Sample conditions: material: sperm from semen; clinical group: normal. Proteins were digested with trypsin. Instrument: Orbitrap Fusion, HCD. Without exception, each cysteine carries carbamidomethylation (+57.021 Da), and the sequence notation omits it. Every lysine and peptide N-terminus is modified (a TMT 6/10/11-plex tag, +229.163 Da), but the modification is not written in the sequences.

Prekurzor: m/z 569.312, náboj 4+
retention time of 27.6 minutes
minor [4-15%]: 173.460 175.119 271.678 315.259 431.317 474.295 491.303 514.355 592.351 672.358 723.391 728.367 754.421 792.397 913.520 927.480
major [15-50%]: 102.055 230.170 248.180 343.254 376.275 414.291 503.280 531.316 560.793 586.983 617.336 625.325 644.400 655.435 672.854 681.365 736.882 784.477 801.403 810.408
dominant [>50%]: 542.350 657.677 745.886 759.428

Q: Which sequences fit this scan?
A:
* IAQLEEQLDNETKER (0.99)

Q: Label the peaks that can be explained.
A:
  542.35 b3
  745.89 y10²⁺
  560.79 y7²⁺
  617.34 y8²⁺
  655.44 b4
  681.37 y9²⁺
  414.29 b2
  810.41 y11²⁺
  503.28 y6²⁺
  784.48 b5
  343.25 b1
  672.85 y9-NH3²⁺
  102.06 immonium E
  736.88 y10-H2O²⁺
  230.17 cleaved tag
  801.40 y11-H2O²⁺
  672.36 y9-H2O²⁺
  315.26 a1
  175.12 y1
  913.52 b6
  514.36 a3

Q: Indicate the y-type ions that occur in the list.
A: y1, y6, y7, y8, y9, y10 and y11.

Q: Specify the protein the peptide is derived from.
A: Myosin-9 (MYH9, P35579), residues 1816 to 1830.

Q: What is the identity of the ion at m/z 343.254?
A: Peak at m/z 343.254, assigned b1: the first residue (I), charge 1+.